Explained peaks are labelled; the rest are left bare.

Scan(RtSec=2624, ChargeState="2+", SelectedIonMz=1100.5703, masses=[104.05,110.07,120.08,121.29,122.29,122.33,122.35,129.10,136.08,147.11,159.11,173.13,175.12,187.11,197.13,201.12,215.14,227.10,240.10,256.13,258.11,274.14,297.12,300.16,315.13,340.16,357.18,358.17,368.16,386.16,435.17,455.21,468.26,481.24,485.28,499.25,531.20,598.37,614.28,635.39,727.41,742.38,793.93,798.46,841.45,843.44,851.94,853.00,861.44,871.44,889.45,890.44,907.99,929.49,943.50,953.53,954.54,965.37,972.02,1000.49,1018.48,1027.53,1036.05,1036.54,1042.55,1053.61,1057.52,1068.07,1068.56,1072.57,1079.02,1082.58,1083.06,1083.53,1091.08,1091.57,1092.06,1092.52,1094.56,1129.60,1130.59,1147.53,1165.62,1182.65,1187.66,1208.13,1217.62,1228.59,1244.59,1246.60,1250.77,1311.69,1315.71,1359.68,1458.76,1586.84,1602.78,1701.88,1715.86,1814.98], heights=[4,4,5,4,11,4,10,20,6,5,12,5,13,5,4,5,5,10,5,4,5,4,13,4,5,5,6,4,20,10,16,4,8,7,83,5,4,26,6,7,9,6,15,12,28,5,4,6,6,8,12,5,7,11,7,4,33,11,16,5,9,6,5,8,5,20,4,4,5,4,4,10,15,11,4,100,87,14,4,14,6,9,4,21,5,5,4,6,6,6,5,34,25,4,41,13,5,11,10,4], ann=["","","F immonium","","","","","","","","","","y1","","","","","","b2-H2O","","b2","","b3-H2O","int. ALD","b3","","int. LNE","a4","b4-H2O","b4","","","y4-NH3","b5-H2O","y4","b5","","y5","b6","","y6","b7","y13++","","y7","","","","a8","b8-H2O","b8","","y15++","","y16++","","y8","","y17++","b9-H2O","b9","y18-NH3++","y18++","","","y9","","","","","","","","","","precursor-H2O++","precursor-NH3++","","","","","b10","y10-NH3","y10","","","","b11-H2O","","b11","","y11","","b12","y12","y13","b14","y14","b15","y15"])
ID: EQGALDKFEEVLNEIPNVR (near certain, 99%)
Calculated monoisotopic mass: 2199.1172 Da; Explained intensity: 67%; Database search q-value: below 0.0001; From protein: Pyruvate carboxylase subunit B (pycB, Q6M0D1); Position in protein: 309-327; Protein's organism: Methanococcus maripaludis; Measured neutral mass: 2199.126 Da; Order not shown by the fragments: P16-V18

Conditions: Species in the dataset: Nitratidesulfovibrio vulgaris str. Hildenborough and Methanococcus maripaludis S2. Sample details: treatment: monoculture; material: whole cells; medium: CCMA medium, anaerobic, 37 °C; time: stationary phase. The protease here was trypsin. Instrument used: Orbitrap Exploris 480. Fragmentation used: HCD.